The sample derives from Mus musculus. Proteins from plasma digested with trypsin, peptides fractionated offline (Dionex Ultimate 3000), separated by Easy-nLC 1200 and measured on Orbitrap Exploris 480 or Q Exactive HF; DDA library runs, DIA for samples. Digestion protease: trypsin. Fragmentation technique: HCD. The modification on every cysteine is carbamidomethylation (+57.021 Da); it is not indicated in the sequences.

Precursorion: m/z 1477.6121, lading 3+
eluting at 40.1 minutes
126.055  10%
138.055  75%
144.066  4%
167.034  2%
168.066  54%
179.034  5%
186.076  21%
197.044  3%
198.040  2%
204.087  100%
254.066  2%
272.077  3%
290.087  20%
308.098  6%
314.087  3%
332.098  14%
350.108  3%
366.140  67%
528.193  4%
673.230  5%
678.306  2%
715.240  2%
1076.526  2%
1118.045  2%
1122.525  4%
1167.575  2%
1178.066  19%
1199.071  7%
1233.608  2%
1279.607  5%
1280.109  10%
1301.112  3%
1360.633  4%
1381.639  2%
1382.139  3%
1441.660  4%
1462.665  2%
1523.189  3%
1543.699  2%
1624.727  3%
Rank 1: no confident match
Observed mass: 4429.814 Da